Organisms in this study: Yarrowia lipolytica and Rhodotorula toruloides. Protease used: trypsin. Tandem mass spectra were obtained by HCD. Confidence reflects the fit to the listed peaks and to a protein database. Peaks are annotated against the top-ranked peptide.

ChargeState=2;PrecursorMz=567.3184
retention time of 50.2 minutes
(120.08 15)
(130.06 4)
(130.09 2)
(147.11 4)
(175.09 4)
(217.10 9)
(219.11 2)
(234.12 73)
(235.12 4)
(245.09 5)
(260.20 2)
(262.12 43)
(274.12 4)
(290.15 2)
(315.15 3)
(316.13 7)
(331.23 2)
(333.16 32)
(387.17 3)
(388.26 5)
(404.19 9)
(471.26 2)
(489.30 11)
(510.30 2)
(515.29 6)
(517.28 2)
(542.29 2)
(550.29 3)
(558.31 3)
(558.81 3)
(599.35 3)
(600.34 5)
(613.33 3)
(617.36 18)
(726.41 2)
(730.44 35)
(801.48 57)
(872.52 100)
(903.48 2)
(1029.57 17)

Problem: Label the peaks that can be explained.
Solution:
y1: 147.11
y2: 260.20
y3: 331.23
y4: 388.26
y5: 489.30
y6: 617.36
y7: 730.44
y8: 801.48
y9: 872.52
y10²⁺: 510.30
b2: 262.12
b3: 333.16
b4: 404.19
b5: 517.28
y1-NH3: 130.09
y6-H2O: 599.35
y6-NH3: 600.34
b2-NH3: 245.09
b3-H2O: 315.15
b3-NH3: 316.13
b4-NH3: 387.17
a2: 234.12
prec-H2O²⁺: 558.31
prec-NH3²⁺: 558.81
internal FA: 219.11
internal FAA: 290.15
imm(F): 120.08

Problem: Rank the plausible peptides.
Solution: NFAALQTGAIK
Probability correct: 0.99

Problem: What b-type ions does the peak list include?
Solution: b2, b3, b4 and b5.